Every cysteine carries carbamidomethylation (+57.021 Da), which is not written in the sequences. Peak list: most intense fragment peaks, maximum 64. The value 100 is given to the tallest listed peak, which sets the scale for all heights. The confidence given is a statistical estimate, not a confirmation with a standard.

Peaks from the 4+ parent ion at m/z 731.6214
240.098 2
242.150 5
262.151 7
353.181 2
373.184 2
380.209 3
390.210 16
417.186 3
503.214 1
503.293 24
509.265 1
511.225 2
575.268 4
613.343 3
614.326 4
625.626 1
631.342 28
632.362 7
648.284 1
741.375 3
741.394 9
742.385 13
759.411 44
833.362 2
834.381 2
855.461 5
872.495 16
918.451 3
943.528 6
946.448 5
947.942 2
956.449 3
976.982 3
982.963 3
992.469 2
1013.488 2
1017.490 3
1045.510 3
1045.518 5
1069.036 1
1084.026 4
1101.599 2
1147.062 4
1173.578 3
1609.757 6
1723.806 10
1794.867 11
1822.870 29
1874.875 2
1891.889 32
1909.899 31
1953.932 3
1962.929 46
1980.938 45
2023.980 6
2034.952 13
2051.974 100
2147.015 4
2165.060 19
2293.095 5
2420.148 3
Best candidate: SATNHHGQIVQGNHQGGVSAALQQIQSR 99%
Elemental formula: C120H195N45O41
Monoisotopic mass: 2922.4557 Da
Error: +0.3 ppm
Intensity explained: 86%
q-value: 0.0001
Residues whose order the peaks leave open: S1-H5, G7-Q8, G12-Q15, S27-R28
Fragment annotation: 242.150 (int(QI)), 262.151 (y2), 373.184 (y3-NH3), 380.209 (y6(2+)), 390.210 (y3), 417.186 (b8(2+)), 503.293 (y4), 511.225 (b5), 575.268 (b17(3+)), 613.343 (y5-H2O), 614.326 (y5-NH3), 648.284 (b6), 741.394 (y6-H2O), 742.385 (y6-NH3), 759.411 (y6), 833.362 (b8), 855.461 (y7-NH3), 872.495 (y7), 918.451 (a9), 943.528 (y8), 946.448 (b9), 1017.490 (b21-H2O(2+)), 1045.518 (b10), 1101.599 (y10), 1147.062 (b23(2+)), 1173.578 (b11), 1609.757 (b15), 1723.806 (b17), 1794.867 (a18), 1822.870 (b18), 1891.889 (b19-H2O), 1909.899 (b19), 1962.929 (b20-H2O), 1980.938 (b20), 2023.980 (a21), 2034.952 (b21-NH3), 2051.974 (b21), 2165.060 (b22)

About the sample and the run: This one is from Arabidopsis thaliana. Recorded for this sample: strain: Col-0; material: root; treatment: biotin 150 µM, 1 h; extract: streptavidin pull-down of biotinylated proteins. Peptides were produced with trypsin as the protease. The mass spectrometer was Q Exactive HF. Fragment peaks have been charge-reduced to 1+ wherever their charge could be determined.